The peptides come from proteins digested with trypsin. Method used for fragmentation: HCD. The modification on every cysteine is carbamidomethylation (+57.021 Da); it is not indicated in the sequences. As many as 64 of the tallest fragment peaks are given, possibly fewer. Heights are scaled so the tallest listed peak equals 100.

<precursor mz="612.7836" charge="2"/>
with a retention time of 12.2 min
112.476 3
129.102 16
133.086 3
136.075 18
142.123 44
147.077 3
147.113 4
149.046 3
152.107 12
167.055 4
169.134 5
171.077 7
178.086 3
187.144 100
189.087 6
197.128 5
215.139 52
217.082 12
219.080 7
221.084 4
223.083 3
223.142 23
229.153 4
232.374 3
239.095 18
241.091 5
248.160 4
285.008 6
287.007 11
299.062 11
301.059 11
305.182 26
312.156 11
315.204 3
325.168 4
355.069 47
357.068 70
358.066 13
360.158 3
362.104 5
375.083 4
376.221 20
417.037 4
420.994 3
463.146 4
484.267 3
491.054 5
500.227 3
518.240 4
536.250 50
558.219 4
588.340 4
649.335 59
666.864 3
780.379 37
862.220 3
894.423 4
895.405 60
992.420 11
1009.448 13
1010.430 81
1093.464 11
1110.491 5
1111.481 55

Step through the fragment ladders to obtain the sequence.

Precursor record: m/z 612.7836 | charge 2+ | neutral mass 1223.553 Da.

y series (read from the C-terminus; start 19.018, water plus a proton):
y1 147.113: +128.095 = K
y2 248.160: +101.047 = T
y3 305.182: +57.022 = G
y4 376.221: +71.039 = A
y5 536.250: +160.029 = C(+57.02)
y6 649.335: +113.085 = L/I
y7 780.379: +131.044 = M
y8 895.405: +115.026 = possibly D
y9 1010.430: +115.025 = D
y10 1111.481: +101.051 = T
MH+ - last y ion: 113.08 = L/I

What the steps support is LTD[115.026 Da]MLCAGTK; they leave the rest open. L stands for leucine or isoleucine, which have the same mass.

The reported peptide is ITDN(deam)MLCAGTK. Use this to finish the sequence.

The gap of 115.026 is N(deam), calculated 115.027.
The peptide's calculated mass is 1223.553 Da.

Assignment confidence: almost certain
Fragment assignments: {"a2": 187.144, "y9": 1010.430, "y8": 895.405, "y6": 649.335, "y10": 1111.481, "b2": 215.139, "y5": 536.250, "y7": 780.379, "y3": 305.182, "y4": 376.221, "y1-H2O": 129.102, "TD internal": 217.082, "y10-H2O": 1093.464, "y9-H2O": 992.420, "b3-H2O": 312.156, "TD-CO internal": 189.087, "DN(deam)M internal": 362.104, "b2-H2O": 197.128, "y1": 147.113, "y2": 248.160, "b5-H2O": 558.219, "y6 2+": 325.168, "y5-H2O": 518.240, "N(deam)ML internal": 360.158}